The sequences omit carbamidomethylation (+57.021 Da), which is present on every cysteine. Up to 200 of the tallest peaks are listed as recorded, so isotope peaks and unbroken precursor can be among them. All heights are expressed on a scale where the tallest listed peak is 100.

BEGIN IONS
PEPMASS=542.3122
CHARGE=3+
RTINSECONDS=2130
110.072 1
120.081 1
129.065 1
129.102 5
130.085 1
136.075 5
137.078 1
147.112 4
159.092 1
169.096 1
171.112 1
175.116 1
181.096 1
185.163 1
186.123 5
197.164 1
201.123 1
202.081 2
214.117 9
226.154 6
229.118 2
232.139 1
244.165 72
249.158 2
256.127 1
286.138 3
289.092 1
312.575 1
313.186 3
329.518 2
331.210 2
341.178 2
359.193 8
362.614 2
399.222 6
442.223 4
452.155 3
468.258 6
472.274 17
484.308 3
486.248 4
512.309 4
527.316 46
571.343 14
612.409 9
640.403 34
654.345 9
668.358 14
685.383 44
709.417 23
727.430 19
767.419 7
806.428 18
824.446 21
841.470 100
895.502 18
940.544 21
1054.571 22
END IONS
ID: KLGLDLSNVNVIDPK (prob. 99%)
Chemical formula: C72H125N19O23
Bond coverage: 10 of 14
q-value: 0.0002
Peak annotations: b(8) at 841.47, y(2) at 244.17, b(5) at 527.32, y(6) at 685.38, b(6) at 640.40, b(7)-H2O at 709.42, b(10) at 1054.57, b(8)-NH3 at 824.45, b(9) at 940.54, b(7) at 727.43, y(4) at 472.27, y(6)-NH3 at 668.36, y(5) at 571.34, a(6) at 612.41, internal NV at 214.12, y(3) at 359.19, y(7)-NH3 at 767.42, y(2)-H2O at 226.15, internal LGLD at 399.22, y(1)-H2O at 129.10, internal NV-CO at 186.12, y(1) at 147.11, internal GLD at 286.14, internal VNV at 313.19, y(3)-H2O at 341.18, internal LD at 229.12, internal SN at 202.08, internal LS at 201.12, y(1)-NH3 at 130.09, internal LG at 171.11

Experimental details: This one is from Polytomella sp. SAG 198.80. Sample conditions: strain: SAG 198.80; material: cells; medium: HBP medium with butyrate (1 gC/L); time: exponential growth phase. The protease here was trypsin. Measurements were performed with Q Exactive HF as the instrument.